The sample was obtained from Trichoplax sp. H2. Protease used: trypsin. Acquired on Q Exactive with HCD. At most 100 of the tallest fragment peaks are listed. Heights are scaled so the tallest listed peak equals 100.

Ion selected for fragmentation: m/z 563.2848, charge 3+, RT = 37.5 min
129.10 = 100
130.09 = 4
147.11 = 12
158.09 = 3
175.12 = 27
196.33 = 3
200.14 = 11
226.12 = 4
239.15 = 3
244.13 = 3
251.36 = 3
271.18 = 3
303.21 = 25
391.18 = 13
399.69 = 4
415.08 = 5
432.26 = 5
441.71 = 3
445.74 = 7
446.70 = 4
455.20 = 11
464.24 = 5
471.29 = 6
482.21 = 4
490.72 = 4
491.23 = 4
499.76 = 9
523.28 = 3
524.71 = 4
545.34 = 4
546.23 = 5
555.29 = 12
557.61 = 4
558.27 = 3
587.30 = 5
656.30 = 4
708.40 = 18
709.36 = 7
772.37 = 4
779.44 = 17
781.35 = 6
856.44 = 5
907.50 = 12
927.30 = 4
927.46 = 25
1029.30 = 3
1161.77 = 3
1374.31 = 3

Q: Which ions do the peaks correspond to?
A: 175.12 [y1+], 303.21 [y2+], 432.26 [y3+], 545.34 [y4+], 708.40 [y5+], 779.44 [y6+], 907.50 [y7+], 587.30 [y9++], 781.35 [b6+], 391.18 [b6++], 455.20 [b7++], 490.72 [b8++], 158.09 [y1-NH3+], 445.74 [y7-NH3++], 239.15 [b2-H2O+], 446.70 [b7-NH3++], 482.21 [b8-NH3++], 557.61 [p-NH3+++], 491.23 [b8++ 13C]

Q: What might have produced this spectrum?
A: KQEEEHQAYLEKR
Match probability: 99%

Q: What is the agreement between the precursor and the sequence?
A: The deviation from the calculated m/z of 563.2848 is 0.0 ppm.

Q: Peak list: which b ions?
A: b6, b7 and b8.

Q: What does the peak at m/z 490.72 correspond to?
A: Assignment for m/z 490.72: b8++, i.e. the first 8 residues (KQEEEHQA), charge 2+.